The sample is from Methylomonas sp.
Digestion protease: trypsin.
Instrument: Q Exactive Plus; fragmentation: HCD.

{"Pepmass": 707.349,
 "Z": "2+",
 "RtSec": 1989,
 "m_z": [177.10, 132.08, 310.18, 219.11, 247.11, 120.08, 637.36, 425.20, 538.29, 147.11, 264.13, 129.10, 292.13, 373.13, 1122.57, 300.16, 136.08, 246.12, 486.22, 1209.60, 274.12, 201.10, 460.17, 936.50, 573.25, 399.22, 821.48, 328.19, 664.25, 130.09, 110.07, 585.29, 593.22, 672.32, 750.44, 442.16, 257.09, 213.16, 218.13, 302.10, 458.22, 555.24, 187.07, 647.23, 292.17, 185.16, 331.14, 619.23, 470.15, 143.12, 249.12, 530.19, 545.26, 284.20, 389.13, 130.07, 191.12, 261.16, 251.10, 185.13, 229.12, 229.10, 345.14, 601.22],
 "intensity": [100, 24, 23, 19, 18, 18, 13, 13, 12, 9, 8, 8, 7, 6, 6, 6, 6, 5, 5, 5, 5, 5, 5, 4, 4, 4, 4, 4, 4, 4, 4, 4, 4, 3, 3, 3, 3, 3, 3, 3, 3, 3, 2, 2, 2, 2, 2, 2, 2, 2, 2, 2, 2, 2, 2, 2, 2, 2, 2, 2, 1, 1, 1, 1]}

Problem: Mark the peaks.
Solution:
| m/z | ion |
|---|---|
| 147.11 | y1+ +K |
| 310.18 | y2+ +Y |
| 425.20 | y3+ +D |
| 538.29 | y4+ +I |
| 637.36 | y5+ +V |
| 750.44 | y6+ +I |
| 821.48 | y7+ +A |
| 936.50 | y8+ +D |
| 1122.57 | y10+ +GE |
| 1209.60 | y11+ +S |
| 292.13 | b2+ +[Carbamidomethyl]-FS |
| 593.22 | b5+ +GED |
| 664.25 | b6+ +A |
| 129.10 | y1-H2O+ |
| 130.09 | y1-NH3+ |
| 292.17 | y2-H2O+ |
| 274.12 | b2-H2O+ |
| 331.14 | b3-H2O+ |
| 177.10 | a1+ |
| 264.13 | a2+ |
| 185.13 | internal AI |
| 185.16 | internal IV-CO |
| 187.07 | internal GE |
| 213.16 | internal IV |
| 229.12 | internal ID |
| 284.20 | internal AIV |
| 300.16 | internal DAI |
| 302.10 | internal GED |
| 328.19 | internal VID |
| 373.13 | internal GEDA |
| 389.13 | internal SGED |
| 399.22 | internal DAIV |
| 120.08 | Imm-F |
| 136.08 | Imm-Y |

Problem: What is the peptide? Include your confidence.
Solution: [Carbamidomethyl]-FSGEDAIVIDYK (prob. 0.85)